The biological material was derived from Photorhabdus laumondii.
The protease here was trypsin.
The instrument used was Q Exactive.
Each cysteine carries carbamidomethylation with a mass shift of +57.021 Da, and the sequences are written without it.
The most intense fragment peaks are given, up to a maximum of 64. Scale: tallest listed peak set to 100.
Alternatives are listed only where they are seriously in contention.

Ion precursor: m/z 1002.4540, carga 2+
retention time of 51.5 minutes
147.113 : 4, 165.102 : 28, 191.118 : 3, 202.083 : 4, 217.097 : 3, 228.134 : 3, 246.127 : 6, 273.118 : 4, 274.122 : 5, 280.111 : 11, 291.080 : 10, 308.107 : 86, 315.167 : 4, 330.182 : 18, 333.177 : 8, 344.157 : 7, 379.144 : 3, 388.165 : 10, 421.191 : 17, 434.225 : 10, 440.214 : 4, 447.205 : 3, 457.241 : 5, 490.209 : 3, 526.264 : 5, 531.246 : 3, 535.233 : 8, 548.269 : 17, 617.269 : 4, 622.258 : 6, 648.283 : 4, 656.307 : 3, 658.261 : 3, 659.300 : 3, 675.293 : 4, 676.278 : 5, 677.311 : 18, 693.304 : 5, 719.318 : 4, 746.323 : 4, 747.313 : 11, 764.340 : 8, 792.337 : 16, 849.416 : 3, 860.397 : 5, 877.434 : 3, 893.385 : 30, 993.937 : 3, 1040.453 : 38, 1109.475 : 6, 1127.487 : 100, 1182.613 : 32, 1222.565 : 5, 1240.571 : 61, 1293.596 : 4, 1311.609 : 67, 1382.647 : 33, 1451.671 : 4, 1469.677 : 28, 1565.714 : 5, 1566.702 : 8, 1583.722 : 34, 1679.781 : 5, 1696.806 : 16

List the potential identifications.
FCINSAALSFTDENTGEK (secure, 99%)

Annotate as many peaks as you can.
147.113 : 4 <y1>, 165.102 : 28 <?>, 191.118 : 3 <?>, 202.083 : 4 <NS internal>, 217.097 : 3 <?>, 228.134 : 3 <IN internal>, 246.127 : 6 <CI-CO internal>, 273.118 : 4 <NSA internal>, 274.122 : 5 <CI internal>, 280.111 : 11 <a2>, 291.080 : 10 <?>, 308.107 : 86 <b2>, 315.167 : 4 <y3-H2O>, 330.182 : 18 <?>, 333.177 : 8 <y3>, 344.157 : 7 <NSAA internal>, 379.144 : 3 <?>, 388.165 : 10 <CIN internal>, 421.191 : 17 <b3>, 434.225 : 10 <y4>, 440.214 : 4 <?>, 447.205 : 3 <?>, 457.241 : 5 <?>, 490.209 : 3 <?>, 526.264 : 5 <?>, 531.246 : 3 <y5-NH3>, 535.233 : 8 <b4>, 548.269 : 17 <y5>, 617.269 : 4 <?>, 622.258 : 6 <?>, 648.283 : 4 <?>, 656.307 : 3 <y12²⁺>, 658.261 : 3 <?>, 659.300 : 3 <y6-H2O>, 675.293 : 4 <b6-H2O>, 676.278 : 5 <b6-NH3>, 677.311 : 18 <y6>, 693.304 : 5 <b6>, 719.318 : 4 <?>, 746.323 : 4 <b7-H2O>, 747.313 : 11 <b7-NH3>, 764.340 : 8 <b7>, 792.337 : 16 <y7>, 849.416 : 3 <?>, 860.397 : 5 <b8-NH3>, 877.434 : 3 <?>, 893.385 : 30 <y8>, 993.937 : 3 <precursor-NH3²⁺>, 1040.453 : 38 <y9>, 1109.475 : 6 <y10-H2O>, 1127.487 : 100 <y10>, 1182.613 : 32 <?>, 1222.565 : 5 <y11-H2O>, 1240.571 : 61 <y11>, 1293.596 : 4 <y12-H2O>, 1311.609 : 67 <y12>, 1382.647 : 33 <y13>, 1451.671 : 4 <y14-H2O>, 1469.677 : 28 <y14>, 1565.714 : 5 <y15-H2O>, 1566.702 : 8 <y15-NH3>, 1583.722 : 34 <y15>, 1679.781 : 5 <y16-NH3>, 1696.806 : 16 <y16>

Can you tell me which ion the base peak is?
The signal at m/z 1127.487 corresponds to y10, namely the last 10 residues (SFTDENTGEK), charge 1+.